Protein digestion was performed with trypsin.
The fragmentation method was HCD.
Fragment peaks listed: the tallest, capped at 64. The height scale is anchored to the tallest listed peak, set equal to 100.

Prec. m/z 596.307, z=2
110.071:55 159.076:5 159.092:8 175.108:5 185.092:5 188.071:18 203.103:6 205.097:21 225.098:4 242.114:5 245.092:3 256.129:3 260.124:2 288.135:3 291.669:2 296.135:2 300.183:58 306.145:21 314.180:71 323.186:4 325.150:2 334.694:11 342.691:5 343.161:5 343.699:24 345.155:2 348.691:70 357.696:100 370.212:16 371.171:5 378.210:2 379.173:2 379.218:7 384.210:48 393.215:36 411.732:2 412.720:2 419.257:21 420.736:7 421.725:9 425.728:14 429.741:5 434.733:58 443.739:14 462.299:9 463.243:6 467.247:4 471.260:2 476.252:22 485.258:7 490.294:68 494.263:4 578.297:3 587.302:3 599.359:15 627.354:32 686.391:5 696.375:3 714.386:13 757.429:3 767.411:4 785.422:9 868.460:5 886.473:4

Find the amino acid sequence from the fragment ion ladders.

Charge 2+ and m/z 596.307 put the neutral mass of the precursor at 1190.599 Da.

Here is the b series, read from the N-terminus and starting from a proton (1.007):
b1 419.257: +418.250 = N with the terminal +304.21
b2 490.294: +71.037 = A
b3 627.354: +137.060 = H
b4 714.386: +87.032 = S
b5 785.422: +71.036 = A
b6 886.473: +101.051 = T
What is left from the last b ion to MH+ less water: 287.12 = a gap, perhaps M + R, or T + W

Combined: (+304.21)-NAHSAT[287.12]. These steps give only the mass of each gap.

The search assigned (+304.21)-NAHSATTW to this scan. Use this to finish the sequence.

287.12 = TW (calculated 287.127)
Its calculated mass is 1190.600 Da, and the precursor gives 1190.599.

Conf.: 0.99
What each peak is:
  110.071 immonium H
  159.076 int(SA)
  159.092 immonium W
  175.108 int(TT-CO)
  185.092 int(TT-H2O)
  203.103 int(TT)
  205.097 y1
  225.098 int(HS)
  242.114 int(SAT-H2O)
  260.124 int(SAT)
  288.135 y2-H2O
  296.135 int(AHS)
  306.145 y2
  348.691 b4-H2O++
  357.696 b4++
  384.210 b5-H2O++
  393.215 b5++
  419.257 b1
  434.733 b6-H2O++
  443.739 b6++
  462.299 a2
  485.258 b7-H2O++
  490.294 b2
  494.263 b7++
  587.302 precursor-H2O++
  599.359 a3
  627.354 b3
  686.391 a4
  696.375 b4-H2O
  714.386 b4
  757.429 a5
  767.411 b5-H2O
  785.422 b5
  868.460 b6-H2O
  886.473 b6